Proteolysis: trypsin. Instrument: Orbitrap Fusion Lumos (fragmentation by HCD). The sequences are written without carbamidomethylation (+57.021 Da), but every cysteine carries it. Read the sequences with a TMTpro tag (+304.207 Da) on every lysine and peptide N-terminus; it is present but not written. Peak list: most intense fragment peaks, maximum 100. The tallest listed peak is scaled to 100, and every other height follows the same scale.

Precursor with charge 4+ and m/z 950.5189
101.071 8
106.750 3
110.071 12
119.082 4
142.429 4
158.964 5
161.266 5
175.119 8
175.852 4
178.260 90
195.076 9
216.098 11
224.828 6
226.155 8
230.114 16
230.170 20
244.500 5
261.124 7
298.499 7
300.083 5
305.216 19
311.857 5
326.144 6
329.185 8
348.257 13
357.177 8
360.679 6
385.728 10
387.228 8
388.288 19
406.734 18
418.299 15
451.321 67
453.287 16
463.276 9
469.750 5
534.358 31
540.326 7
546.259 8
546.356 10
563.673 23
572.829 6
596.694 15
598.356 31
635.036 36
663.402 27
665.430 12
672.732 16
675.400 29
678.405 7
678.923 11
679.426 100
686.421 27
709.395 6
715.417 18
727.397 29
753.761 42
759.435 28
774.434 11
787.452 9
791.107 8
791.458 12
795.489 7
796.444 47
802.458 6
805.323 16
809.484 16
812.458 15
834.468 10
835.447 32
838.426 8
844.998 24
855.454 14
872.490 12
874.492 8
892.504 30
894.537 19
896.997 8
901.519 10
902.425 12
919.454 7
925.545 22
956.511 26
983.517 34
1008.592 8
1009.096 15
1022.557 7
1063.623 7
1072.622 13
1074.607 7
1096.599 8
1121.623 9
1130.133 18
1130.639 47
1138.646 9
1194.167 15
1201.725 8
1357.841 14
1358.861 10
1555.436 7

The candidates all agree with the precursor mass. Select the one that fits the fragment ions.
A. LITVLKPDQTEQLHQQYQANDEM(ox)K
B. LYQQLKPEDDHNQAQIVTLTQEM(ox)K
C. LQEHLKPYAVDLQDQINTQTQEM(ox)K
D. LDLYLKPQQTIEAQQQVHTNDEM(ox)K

Result: C, LQEHLKPYAVDLQDQINTQTQEM(ox)K. Tally of matched b and y ions: 4 for A, 7 for B, 29 for C and 5 for D.

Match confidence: 99%
Peak labels:
451.321  y1 +K
598.356  y2 +M(ox)
727.397  y3 +E
855.454  y4 +Q
956.511  y5 +T
418.299  b1 +L
546.356  b2 +Q
675.400  b3 +E
812.458  b4 +H
406.734  b4(2+)
925.545  b5 +L
463.276  b5(2+)
1357.841  b6 +K
679.426  b6(2+)
453.287  b6(3+)
809.484  b8(2+) +PY
844.998  b9(2+) +A
563.673  b9(3+)
894.537  b10(2+) +V
596.694  b10(3+)
635.036  b11(3+) +D
1008.592  b12(2+) +L
672.732  b12(3+)
1072.622  b13(2+) +Q
715.417  b13(3+)
1130.133  b14(2+) +D
753.761  b14(3+)
1194.167  b15(2+) +Q
796.444  b15(3+)
534.358  y2-64
663.402  y3-64
709.395  y3-18
791.458  y4-64
838.426  y4-17
892.504  y5-64
469.750  y5-18(2+)
1063.623  b13-18(2+)
1121.623  b14-17(2+)
216.098  NT internal
230.114  TQ internal
261.124  PY internal
329.185  INT internal
357.177  DLQ internal
546.259  PYAVD internal
101.071  Imm-Q
110.071  Imm-H
305.216  intact tag
1009.096  b12(2+)+i
1130.639  b14(2+)+i